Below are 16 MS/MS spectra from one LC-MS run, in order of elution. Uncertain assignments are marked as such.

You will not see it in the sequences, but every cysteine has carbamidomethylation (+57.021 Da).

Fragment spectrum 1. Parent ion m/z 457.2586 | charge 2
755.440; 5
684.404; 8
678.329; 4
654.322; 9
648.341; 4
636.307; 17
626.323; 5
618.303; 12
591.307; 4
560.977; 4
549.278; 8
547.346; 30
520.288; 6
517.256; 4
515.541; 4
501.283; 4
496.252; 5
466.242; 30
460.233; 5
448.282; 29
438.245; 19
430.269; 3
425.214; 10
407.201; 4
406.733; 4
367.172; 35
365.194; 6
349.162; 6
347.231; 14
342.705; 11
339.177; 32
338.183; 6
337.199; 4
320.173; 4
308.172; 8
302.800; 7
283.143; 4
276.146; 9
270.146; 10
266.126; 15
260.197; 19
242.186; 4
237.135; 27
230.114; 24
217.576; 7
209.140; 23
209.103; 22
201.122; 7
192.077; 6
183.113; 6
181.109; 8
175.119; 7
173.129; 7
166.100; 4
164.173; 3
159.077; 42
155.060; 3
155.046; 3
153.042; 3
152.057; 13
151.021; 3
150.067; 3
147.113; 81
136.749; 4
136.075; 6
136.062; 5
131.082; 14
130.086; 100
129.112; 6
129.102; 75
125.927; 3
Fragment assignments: [(147.113, "y1"), (260.197, "y2"), (347.231, "y3"), (448.282, "y4"), (547.346, "y5"), (684.404, "y6"), (342.705, "y6^2+"), (755.440, "y7"), (406.733, "y8^2+"), (159.077, "b2"), (230.114, "b3"), (367.172, "b4"), (466.242, "b5"), (654.322, "b7"), (129.102, "y1-18"), (130.086, "y1-17"), (242.186, "y2-18"), (430.269, "y4-18"), (349.162, "b4-18"), (549.278, "b6-18"), (636.307, "b7-18"), (131.082, "a2"), (339.177, "a4"), (438.245, "a5"), (626.323, "a7"), (173.129, "internal VT-28"), (181.109, "internal AH-28"), (183.113, "internal VT-18"), (201.122, "internal VT"), (209.103, "internal AH"), (209.140, "internal HV-28"), (237.135, "internal HV"), (266.126, "internal GAH"), (308.172, "internal AHV"), (320.173, "internal HVT-18"), (338.183, "internal HVT"), (365.194, "internal GAHV"), (425.214, "internal HVTS")]
Candidate peptides: {"TGAHVTSLK": 0.99}
Monoisotopic mass: 912.5029 Da | Protein: NADPH:quinone reductase (qor, B4EYI5)

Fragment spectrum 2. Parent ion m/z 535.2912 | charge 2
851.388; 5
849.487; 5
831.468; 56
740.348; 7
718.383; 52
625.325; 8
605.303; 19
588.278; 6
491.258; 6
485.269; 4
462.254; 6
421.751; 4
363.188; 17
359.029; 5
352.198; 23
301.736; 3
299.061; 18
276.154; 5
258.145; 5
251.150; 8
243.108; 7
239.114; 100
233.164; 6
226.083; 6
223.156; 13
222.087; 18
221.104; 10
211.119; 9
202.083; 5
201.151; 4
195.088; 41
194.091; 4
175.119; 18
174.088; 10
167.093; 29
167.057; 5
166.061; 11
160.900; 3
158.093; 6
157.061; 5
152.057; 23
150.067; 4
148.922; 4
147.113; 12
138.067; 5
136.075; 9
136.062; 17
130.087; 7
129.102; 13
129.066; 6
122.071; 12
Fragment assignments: [(175.119, "y1"), (491.258, "y4"), (605.303, "y5"), (718.383, "y6"), (831.468, "y7"), (239.114, "b2"), (352.198, "b3"), (158.093, "y1-17"), (588.278, "y5-17"), (221.104, "b2-18"), (211.119, "a2"), (223.156, "internal HI-28"), (243.108, "internal NQ"), (251.150, "internal HI")]
Candidate peptides: {"THILNQTSR": 0.99}
Monoisotopic mass: 1068.5676 Da | Protein: Acetyltransferase (PMI1030, B4ETK2)

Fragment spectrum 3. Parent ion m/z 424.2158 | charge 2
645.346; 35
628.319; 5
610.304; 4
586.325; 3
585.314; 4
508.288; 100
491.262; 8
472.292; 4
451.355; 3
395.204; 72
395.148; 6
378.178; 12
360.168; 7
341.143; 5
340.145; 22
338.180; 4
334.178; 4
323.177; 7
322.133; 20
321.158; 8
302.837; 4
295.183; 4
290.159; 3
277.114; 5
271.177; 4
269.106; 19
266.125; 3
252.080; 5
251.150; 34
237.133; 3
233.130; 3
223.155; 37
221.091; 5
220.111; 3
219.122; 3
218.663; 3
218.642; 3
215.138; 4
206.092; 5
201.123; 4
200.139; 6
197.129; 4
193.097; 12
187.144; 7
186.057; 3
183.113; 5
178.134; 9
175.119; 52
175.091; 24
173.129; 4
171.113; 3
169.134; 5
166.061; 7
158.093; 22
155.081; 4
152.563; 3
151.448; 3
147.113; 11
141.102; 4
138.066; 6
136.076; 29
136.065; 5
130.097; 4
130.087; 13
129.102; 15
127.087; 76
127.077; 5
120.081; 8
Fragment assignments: [(175.119, "y1"), (338.180, "y2"), (395.204, "y3"), (508.288, "y4"), (645.346, "y5"), (323.177, "y5^2+"), (340.145, "b3"), (158.093, "y1-17"), (321.158, "y2-17"), (378.178, "y3-17"), (491.262, "y4-17"), (628.319, "y5-17"), (322.133, "b3-18"), (175.091, "a2"), (171.113, "internal LG"), (193.097, "internal GY-28"), (221.091, "internal GY"), (223.155, "internal HL-28"), (251.150, "internal HL"), (269.106, "internal MH"), (334.178, "internal LGY"), (136.076, "Y immonium")]
Candidate peptides: {"AMHLGYR": 0.99}
Monoisotopic mass: 846.4170 Da | Protein: Long-chain-fatty-acid--CoA ligase (fadD, B4EVV3)

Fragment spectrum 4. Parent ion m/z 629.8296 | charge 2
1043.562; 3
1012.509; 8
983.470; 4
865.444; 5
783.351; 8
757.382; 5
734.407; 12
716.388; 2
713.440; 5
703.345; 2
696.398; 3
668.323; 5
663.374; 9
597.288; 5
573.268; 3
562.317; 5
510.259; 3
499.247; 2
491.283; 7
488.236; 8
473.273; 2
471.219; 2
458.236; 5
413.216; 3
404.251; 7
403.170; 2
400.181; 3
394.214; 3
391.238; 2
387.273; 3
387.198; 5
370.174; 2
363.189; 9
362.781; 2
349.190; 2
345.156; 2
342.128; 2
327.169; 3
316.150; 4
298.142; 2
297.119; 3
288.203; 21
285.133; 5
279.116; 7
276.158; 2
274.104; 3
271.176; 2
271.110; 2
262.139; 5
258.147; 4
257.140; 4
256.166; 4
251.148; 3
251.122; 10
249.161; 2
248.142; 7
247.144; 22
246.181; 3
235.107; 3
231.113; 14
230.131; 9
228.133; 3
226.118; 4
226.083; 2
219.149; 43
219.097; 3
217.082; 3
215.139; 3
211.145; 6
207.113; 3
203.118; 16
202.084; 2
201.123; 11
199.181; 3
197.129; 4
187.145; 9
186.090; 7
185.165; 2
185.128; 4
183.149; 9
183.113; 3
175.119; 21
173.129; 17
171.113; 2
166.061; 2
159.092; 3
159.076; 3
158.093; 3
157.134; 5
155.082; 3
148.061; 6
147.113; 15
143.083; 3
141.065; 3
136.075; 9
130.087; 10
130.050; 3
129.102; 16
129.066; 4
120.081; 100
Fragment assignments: [(147.113, "y1"), (246.181, "y2"), (404.251, "y4"), (491.283, "y5"), (562.317, "y6"), (663.374, "y7"), (734.407, "y8"), (865.444, "y9"), (1012.509, "y10"), (247.144, "b2"), (394.214, "b3"), (129.102, "y1-18"), (130.087, "y1-17"), (473.273, "y5-18"), (716.388, "y8-18"), (219.149, "a2"), (258.147, "internal GTV"), (120.081, "F immonium")]
Candidate peptides: {"FVFMATASGTVK": 0.99}
Monoisotopic mass: 1257.6427 Da | Protein: DNA gyrase subunit A (gyrA, B4EZ29)
Apparently also in the isolation window: QFSLDASFSEK, 2+, precursor 629.80. Ions: y3 363.189, y4 510.259, y5 597.288, y6 668.323, y7 783.351, y9 983.470

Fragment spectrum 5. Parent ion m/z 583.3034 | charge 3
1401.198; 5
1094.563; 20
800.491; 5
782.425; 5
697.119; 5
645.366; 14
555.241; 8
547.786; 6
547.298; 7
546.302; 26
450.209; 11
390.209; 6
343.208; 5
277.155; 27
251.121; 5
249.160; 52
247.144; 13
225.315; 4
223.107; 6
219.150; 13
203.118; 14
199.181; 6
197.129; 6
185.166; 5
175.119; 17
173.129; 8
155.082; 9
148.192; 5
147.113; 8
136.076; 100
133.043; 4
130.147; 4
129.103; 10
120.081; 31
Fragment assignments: [(175.119, "y1"), (390.209, "y3"), (546.302, "y5"), (645.366, "y6"), (782.425, "y7"), (1094.563, "y11"), (547.786, "y11^2+"), (277.155, "b2"), (249.160, "a2"), (155.082, "internal PG"), (219.150, "internal VF-28"), (247.144, "internal VF"), (450.209, "internal PGASH"), (120.081, "F immonium"), (136.076, "Y immonium")]
Candidate peptides: {"YLVFMPGASHVGVSQR": 0.90}
Monoisotopic mass: 1746.8876 Da | Protein: Ribonuclease G (cafA, B4EX34)

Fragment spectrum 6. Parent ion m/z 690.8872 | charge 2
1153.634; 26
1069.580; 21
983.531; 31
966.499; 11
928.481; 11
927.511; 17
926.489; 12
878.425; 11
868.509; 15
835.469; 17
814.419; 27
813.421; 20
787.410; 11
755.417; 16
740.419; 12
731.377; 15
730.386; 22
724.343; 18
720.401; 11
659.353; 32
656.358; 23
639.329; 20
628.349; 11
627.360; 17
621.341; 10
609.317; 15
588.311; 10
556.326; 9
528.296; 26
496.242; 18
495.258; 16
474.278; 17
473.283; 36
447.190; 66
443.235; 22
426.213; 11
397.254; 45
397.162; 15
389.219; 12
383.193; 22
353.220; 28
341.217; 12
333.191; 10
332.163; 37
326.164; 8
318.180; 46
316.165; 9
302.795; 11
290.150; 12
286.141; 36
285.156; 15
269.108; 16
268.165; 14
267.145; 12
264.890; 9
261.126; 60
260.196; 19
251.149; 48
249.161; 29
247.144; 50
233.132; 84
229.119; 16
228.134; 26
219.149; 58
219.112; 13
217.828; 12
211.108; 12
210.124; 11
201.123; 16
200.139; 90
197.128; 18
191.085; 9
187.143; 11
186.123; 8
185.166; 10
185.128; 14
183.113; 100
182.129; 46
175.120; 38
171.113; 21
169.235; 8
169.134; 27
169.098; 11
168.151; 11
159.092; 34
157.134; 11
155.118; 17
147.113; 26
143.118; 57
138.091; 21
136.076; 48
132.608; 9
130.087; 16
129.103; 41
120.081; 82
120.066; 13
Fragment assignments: [(147.113, "y1"), (260.196, "y2"), (397.254, "y3"), (528.296, "y4"), (656.358, "y5"), (755.417, "y6"), (868.509, "y7"), (983.531, "y8"), (1153.634, "y10"), (228.134, "b2"), (285.156, "b3"), (129.103, "y1-18"), (130.087, "y1-17"), (639.329, "y5-17"), (210.124, "b2-18"), (211.108, "b2-17"), (267.145, "b3-18"), (495.258, "b5-18"), (496.242, "b5-17"), (609.317, "b6-17"), (835.469, "b8-18"), (966.499, "b9-18"), (200.139, "a2"), (286.141, "internal GID"), (341.217, "internal LVQ"), (397.162, "internal QMH")]
Candidate peptides: {"QVGIDLVQMHLK": 0.99}
Monoisotopic mass: 1379.7595 Da | Protein: Class B acid phosphatase (aphA, B4ET41)
Apparently also in the isolation window: VFAAIM(ox)AADQLGR, 2+, precursor 689.86. Ions: y1 175.120, b2 247.144, b3 318.180, b4 389.219, y4 473.283, y5 588.311, y7 730.386

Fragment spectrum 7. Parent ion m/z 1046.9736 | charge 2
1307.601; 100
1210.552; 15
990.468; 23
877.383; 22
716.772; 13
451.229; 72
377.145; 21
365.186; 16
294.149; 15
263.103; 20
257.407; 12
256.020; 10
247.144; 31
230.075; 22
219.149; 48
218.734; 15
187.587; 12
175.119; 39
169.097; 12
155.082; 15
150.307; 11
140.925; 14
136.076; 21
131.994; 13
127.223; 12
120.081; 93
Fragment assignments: [(175.119, "y1"), (451.229, "y3"), (877.383, "y7"), (990.468, "y8"), (1210.552, "y10"), (1307.601, "y11"), (247.144, "b2"), (219.149, "a2"), (155.082, "internal PG"), (230.075, "internal DN"), (263.103, "internal FD"), (377.145, "internal FDN"), (120.081, "F immonium"), (136.076, "Y immonium")]
Candidate peptides: {"VFFDNYPGYLSSHDFER": 0.90}
Monoisotopic mass: 2091.9327 Da | Protein: HIT domain-containing protein (PMI1456, B4EX91)

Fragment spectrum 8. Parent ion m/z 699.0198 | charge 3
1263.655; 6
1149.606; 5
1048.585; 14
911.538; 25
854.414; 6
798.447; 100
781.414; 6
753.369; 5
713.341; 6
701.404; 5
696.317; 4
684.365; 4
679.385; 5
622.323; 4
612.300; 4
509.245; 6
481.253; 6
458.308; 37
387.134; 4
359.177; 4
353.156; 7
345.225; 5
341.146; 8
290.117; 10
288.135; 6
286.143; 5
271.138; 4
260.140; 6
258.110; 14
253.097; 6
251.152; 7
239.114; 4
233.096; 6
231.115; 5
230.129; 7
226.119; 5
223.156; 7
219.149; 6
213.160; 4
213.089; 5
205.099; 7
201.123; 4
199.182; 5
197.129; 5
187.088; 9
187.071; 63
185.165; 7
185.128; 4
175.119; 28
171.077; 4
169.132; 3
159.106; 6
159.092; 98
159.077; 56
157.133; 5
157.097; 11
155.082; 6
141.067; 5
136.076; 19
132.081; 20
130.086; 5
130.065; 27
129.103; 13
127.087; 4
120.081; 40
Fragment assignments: [(175.119, "y1"), (345.225, "y3"), (458.308, "y4"), (701.404, "y6"), (798.447, "y7"), (911.538, "y8"), (1048.585, "y9"), (187.071, "b2"), (258.110, "b3"), (684.365, "y6-17"), (781.414, "y7-17"), (159.077, "a2"), (129.103, "internal GV-28"), (157.097, "internal GV"), (157.133, "internal IA-28"), (185.128, "internal IA"), (205.099, "internal TM-28"), (223.156, "internal HL-28"), (226.119, "internal PQ"), (233.096, "internal TM"), (239.114, "internal TH"), (251.152, "internal HL"), (260.140, "internal WT-28"), (271.138, "internal GVN"), (288.135, "internal WT"), (290.117, "internal TMG"), (341.146, "internal PQD"), (353.156, "internal NTH"), (159.092, "W immonium")]
Candidate peptides: {"DAAWTMGVNTHLPQDIAVR": 0.99}
Monoisotopic mass: 2094.0317 Da | Protein: tRNA pseudouridine synthase A (truA, B4EZF7)

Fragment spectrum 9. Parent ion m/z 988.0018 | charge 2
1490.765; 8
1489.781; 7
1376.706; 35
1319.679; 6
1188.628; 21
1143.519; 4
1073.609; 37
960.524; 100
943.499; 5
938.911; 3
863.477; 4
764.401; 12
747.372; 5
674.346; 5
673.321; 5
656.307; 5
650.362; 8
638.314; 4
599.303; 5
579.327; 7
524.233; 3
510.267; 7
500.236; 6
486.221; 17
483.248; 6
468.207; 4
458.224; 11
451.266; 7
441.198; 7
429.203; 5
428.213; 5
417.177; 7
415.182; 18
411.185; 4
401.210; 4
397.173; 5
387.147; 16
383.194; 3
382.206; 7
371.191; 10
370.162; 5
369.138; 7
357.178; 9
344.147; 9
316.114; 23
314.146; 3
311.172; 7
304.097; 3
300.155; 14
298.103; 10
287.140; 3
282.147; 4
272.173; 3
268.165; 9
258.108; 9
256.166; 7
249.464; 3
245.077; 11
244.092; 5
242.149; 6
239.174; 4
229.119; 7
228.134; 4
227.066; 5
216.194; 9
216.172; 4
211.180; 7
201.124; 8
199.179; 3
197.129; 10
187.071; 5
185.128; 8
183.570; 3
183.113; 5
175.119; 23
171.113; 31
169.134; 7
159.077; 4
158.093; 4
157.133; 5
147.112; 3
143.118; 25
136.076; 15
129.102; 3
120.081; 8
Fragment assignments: [(175.119, "y1"), (451.266, "y3"), (579.327, "y4"), (650.362, "y5"), (764.401, "y6"), (863.477, "y7"), (960.524, "y8"), (1073.609, "y9"), (1188.628, "y10"), (1319.679, "y11"), (1376.706, "y12"), (1489.781, "y13"), (171.113, "b2"), (300.155, "b3"), (415.182, "b4"), (486.221, "b5"), (599.303, "b6"), (158.093, "y1-17"), (747.372, "y6-17"), (943.499, "y8-17"), (282.147, "b3-18"), (397.173, "b4-18"), (468.207, "b5-18"), (638.314, "b7-18"), (143.118, "a2"), (458.224, "a5"), (157.133, "internal AL-28"), (159.077, "internal DA-28"), (169.134, "internal PV-28"), (185.128, "internal AL"), (187.071, "internal DA"), (197.129, "internal PV"), (201.124, "internal VE-28"), (227.066, "internal ED-18"), (229.119, "internal VE"), (242.149, "internal ALG"), (245.077, "internal ED"), (298.103, "internal EDA-18"), (304.097, "internal GMD"), (311.172, "internal PVN"), (314.146, "internal NAQ"), (316.114, "internal EDA"), (344.147, "internal VED"), (357.178, "internal DALG"), (382.206, "internal PVNA"), (417.177, "internal LGMD"), (510.267, "internal PVNAQ"), (136.076, "Y immonium")]
Candidate peptides: {"AVEDALGMDIPVNAQYIR": 0.99}
Monoisotopic mass: 1973.9881 Da | Protein: hydrogenase (acceptor) (hybC, B4F2X0)

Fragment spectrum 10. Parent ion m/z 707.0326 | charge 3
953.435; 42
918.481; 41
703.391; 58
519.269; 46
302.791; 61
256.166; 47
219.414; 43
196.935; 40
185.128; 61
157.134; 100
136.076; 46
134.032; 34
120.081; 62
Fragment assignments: [(519.269, "y4"), (703.391, "y6"), (918.481, "y8"), (185.128, "b2"), (256.166, "b3"), (157.134, "a2"), (120.081, "F immonium")]
Candidate peptides: {"AIAFGEESPVTVSQAINVMR": 0.90}
Monoisotopic mass: 2118.0779 Da | Protein: Oxidoreductase (PMI1302, B4EVZ3)

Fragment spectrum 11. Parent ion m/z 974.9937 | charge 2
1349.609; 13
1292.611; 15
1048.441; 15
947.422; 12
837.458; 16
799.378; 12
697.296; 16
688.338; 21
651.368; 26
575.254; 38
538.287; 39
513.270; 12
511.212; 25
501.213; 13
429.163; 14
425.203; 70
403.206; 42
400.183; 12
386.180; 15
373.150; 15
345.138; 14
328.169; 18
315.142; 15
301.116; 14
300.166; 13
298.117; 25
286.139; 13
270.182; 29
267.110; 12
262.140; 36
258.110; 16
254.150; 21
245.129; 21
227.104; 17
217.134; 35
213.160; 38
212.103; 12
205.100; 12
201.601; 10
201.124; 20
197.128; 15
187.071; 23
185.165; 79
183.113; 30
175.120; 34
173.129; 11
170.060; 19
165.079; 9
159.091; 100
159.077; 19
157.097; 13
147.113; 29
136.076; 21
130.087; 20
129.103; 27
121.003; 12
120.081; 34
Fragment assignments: [(147.113, "y1"), (262.140, "y2"), (425.203, "y3"), (538.287, "y4"), (651.368, "y5"), (837.458, "y6"), (213.160, "b2"), (270.182, "b3"), (129.103, "y1-18"), (130.087, "y1-17"), (185.165, "a2"), (286.139, "internal VGE"), (301.116, "internal GEN"), (373.150, "internal GEW"), (400.183, "internal GENV"), (501.213, "internal GEWQ"), (136.076, "Y immonium"), (159.091, "W immonium")]
Candidate peptides: {"IVGEWQGENVWLIYDK": 0.99}
Monoisotopic mass: 1947.9731 Da | Protein: NAD-capped RNA hydrolase NudC (nudC, B4EYT9)

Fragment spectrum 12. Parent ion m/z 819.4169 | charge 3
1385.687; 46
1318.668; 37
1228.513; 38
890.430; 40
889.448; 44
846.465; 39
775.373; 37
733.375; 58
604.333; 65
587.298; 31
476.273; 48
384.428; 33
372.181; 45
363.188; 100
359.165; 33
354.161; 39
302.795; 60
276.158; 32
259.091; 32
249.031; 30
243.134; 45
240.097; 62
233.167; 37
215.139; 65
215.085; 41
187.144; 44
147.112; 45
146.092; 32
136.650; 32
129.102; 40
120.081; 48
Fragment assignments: [(147.112, "y1"), (276.158, "y2"), (363.188, "y3"), (476.273, "y4"), (604.333, "y5"), (733.375, "y6"), (846.465, "y7"), (1318.668, "y11"), (129.102, "y1-18"), (587.298, "y5-17"), (240.097, "b2-17"), (775.373, "b8-18"), (889.448, "b9-17"), (187.144, "internal LT-28"), (215.139, "internal LT"), (243.134, "internal LE"), (259.091, "internal EE")]
Candidate peptides: {"QQLAGHSALTMTLEELEQLSEK": 0.90}
Monoisotopic mass: 2455.2265 Da | Protein: D-2-hydroxyglutarate dehydrogenase (PMI1419, B4EX54)

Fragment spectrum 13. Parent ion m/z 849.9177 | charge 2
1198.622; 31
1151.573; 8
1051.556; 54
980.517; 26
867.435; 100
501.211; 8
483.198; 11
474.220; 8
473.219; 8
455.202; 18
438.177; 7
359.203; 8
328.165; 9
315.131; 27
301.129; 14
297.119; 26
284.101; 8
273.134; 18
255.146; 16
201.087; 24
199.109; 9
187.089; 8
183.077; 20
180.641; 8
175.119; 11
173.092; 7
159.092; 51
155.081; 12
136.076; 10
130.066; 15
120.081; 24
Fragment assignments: [(175.119, "y1"), (359.203, "y3"), (867.435, "y7"), (980.517, "y8"), (1051.556, "y9"), (1198.622, "y10"), (201.087, "b2"), (315.131, "b3"), (501.211, "b4"), (255.146, "y2-17"), (183.077, "b2-18"), (297.119, "b3-18"), (483.198, "b4-18"), (173.092, "a2"), (199.109, "internal PT"), (273.134, "internal NW-28"), (301.129, "internal NW"), (120.081, "F immonium"), (136.076, "Y immonium"), (159.092, "W immonium")]
Candidate peptides: {"EANWFALPTFYSPR": 0.99}
Monoisotopic mass: 1697.8202 Da | Protein: Uracil permease (uraA, B4EY87)

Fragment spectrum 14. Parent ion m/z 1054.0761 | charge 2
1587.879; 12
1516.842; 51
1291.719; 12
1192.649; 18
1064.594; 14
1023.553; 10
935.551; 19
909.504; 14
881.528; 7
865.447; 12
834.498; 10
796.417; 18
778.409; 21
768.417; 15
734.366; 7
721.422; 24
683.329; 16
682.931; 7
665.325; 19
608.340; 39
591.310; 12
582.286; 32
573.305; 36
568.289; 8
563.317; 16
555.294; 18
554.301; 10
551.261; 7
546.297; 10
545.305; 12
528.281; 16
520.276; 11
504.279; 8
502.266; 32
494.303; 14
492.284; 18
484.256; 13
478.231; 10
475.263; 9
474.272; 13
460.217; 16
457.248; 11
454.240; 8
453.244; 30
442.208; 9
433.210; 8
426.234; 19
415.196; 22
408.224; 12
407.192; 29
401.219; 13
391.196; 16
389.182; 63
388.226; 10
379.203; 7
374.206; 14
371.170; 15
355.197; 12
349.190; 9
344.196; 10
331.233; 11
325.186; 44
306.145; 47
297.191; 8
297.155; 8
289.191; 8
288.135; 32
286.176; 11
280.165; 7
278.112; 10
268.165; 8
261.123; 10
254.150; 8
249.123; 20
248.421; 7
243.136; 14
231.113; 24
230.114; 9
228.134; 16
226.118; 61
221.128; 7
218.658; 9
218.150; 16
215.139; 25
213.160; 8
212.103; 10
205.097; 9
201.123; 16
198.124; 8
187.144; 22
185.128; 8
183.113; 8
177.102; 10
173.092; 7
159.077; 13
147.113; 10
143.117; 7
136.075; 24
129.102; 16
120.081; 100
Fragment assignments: [(147.113, "y1"), (218.150, "y2"), (331.233, "y3"), (494.303, "y4"), (608.340, "y5"), (721.422, "y6"), (834.498, "y7"), (935.551, "y8"), (1064.594, "y9"), (1192.649, "y10"), (1291.719, "y11"), (1516.842, "y13"), (1587.879, "y14"), (159.077, "b2"), (306.145, "b3"), (407.192, "b4"), (520.276, "b5"), (591.310, "b6"), (129.102, "y1-18"), (201.123, "y2-17"), (288.135, "b3-18"), (389.182, "b4-18"), (502.266, "b5-18"), (573.305, "b6-18"), (492.284, "a5"), (563.317, "a6"), (268.165, "internal TLA-18"), (286.176, "internal TLA"), (297.155, "internal APQ"), (325.186, "internal PQV"), (391.196, "internal INY"), (453.244, "internal PQVQ"), (504.279, "internal LINY"), (582.286, "internal PQVQE"), (120.081, "F immonium"), (136.075, "Y immonium")]
Candidate peptides: {"TGFTLAPQVQETLINYLAK": 0.99}
Monoisotopic mass: 2106.1361 Da | Protein: Glycosyl transferase (PMI3159, B4F0X1)

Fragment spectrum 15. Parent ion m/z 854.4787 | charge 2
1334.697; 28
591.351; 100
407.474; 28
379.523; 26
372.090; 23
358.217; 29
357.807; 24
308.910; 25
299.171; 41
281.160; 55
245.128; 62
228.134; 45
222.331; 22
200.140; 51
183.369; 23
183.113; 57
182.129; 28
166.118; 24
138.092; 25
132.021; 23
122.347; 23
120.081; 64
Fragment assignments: [(591.351, "y5"), (228.134, "b2"), (299.171, "b3"), (281.160, "b3-18"), (200.140, "a2"), (245.128, "internal PF"), (120.081, "F immonium")]
Candidate peptides: {"QVAVMNFITLPFISK": 0.60, "anything else": 0.40}

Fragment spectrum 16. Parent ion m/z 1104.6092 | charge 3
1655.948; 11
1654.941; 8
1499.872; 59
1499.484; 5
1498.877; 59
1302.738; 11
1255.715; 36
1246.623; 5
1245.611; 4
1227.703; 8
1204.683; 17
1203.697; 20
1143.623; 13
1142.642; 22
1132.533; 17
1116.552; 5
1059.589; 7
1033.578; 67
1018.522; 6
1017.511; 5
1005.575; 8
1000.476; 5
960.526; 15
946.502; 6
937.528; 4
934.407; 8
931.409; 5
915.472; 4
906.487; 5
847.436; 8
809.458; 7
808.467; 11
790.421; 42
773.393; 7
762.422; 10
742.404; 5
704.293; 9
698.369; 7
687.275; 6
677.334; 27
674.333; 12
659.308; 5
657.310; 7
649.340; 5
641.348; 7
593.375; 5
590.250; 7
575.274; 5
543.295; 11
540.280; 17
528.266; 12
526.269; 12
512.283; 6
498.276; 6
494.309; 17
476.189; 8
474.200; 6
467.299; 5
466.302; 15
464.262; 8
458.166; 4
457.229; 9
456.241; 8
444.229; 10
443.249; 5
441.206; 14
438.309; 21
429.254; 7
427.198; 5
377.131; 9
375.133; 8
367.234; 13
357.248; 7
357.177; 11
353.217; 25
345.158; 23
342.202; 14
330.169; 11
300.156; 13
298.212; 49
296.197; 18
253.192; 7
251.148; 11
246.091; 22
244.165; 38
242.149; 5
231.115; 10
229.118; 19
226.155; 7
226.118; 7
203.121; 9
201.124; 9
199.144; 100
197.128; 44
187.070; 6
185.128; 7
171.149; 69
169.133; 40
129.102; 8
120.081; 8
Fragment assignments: [(244.165, "y2"), (357.248, "y3"), (494.309, "y4"), (593.375, "y5"), (808.467, "y7"), (1033.578, "y9"), (1203.697, "y11"), (1302.738, "y12"), (1498.877, "y14"), (1654.941, "y16"), (1204.683, "y23^2+"), (199.144, "b2"), (298.212, "b3"), (429.254, "b4"), (543.295, "b5"), (674.333, "b6"), (1017.511, "b9"), (1132.533, "b10"), (1245.611, "b11"), (129.102, "y1-18"), (226.155, "y2-18"), (526.269, "b5-17"), (657.310, "b6-17"), (1000.476, "b9-17"), (171.149, "a2"), (242.149, "internal ALG"), (296.197, "internal VPV"), (300.156, "internal IDA"), (342.202, "internal LDI"), (345.158, "internal VMN"), (353.217, "internal GVPV"), (357.177, "internal DALG"), (367.234, "internal LGVP"), (375.133, "internal NME"), (377.131, "internal MNM"), (441.206, "internal PQTN"), (443.249, "internal TLDI"), (444.229, "internal VVMN"), (457.229, "internal DIID"), (464.262, "internal NVHL"), (466.302, "internal PVVGL"), (540.280, "internal PQTNV"), (677.334, "internal PQTNVH"), (1018.522, "b9 isotope"), (1246.623, "b11 isotope"), (1499.872, "y14 isotope"), (1655.948, "y16 isotope")]
Candidate peptides: {"VVVMNMETLDIIDALGVPVVGLPQTNVHLPK": 0.99}
Monoisotopic mass: 3310.8033 Da | Protein: Iron ABC transporter, substrate-binding protein (PMI2957, B4EZW8)

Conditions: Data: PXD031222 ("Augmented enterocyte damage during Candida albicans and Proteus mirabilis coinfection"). The study's record names Candida albicans and Proteus mirabilis HI4320. Cleaved with trypsin. Tandem mass spectra were obtained on Q Exactive HF.